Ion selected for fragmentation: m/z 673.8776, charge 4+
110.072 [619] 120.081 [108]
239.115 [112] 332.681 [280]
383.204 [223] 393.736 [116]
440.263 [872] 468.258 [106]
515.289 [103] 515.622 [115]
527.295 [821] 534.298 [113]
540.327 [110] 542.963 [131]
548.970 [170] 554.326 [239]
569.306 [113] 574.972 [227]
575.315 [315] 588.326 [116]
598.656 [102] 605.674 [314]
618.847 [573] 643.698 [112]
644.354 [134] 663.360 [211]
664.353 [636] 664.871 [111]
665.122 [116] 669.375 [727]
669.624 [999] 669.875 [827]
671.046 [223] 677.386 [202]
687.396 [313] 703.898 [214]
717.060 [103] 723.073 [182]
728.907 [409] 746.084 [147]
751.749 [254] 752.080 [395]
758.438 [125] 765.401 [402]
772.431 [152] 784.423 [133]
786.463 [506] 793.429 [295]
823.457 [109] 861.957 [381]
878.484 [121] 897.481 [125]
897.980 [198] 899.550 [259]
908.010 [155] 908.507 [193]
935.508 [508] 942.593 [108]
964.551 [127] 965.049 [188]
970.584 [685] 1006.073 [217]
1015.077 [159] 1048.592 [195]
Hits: {"GRNLFVVLAHEIGHTLGLTHSPAPR": "99%"}
Error: +3.4 ppm; Share of listed intensity explained: 87%; Cleavages seen: 16 of 24; Taxon: Homo sapiens
Annotation: 440.263 y4 | 527.295 y5 +S | 664.353 y6 +H | 332.681 y6^2+ | 765.401 y7 +T | 383.204 y7^2+ | 878.484 y8 +L | 935.508 y9 +G | 468.258 y9^2+ | 1048.592 y10 +L | 728.907 y14^2+ | 793.429 y15^2+ +E | 861.957 y16^2+ +H | 574.972 y16^3+ | 897.481 y17^2+ +A | 598.656 y17^3+ | 669.375 y19^3+ +VL | 588.326 b5 | 687.396 b6 +V | 786.463 b7 +V | 393.736 b7^2+ | 899.550 b8 +L | 970.584 b9 +A | 554.326 b10^2+ +H | 618.847 b11^2+ +E | 703.898 b13^2+ +IG | 772.431 b14^2+ +H | 515.289 b14^3+ | 548.970 b15^3+ +T | 908.010 b17^2+ +LG | 605.674 b17^3+ | 964.551 b18^2+ +L | 1015.077 b19^2+ +T | 751.749 b21^3+ +HS | 663.360 y13-H2O^2+ | 784.423 y15-H2O^2+ | 1006.073 b19-H2O^2+ | 942.593 a9 | 669.624 precursor-NH3^4+ | 239.115 HT internal | 110.072 imm(H) | 120.081 imm(F) | 515.622 b14^3+ M+1 | 669.875 precursor-NH3^4+ M+1 | 752.080 b21^3+ M+1 | 897.980 y17^2+ M+1 | 908.507 b17^2+ M+1 | 965.049 b18^2+ M+1

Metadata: The sample is from Homo sapiens. The proteins were cleaved with trypsin. Fragmentation method: HCD.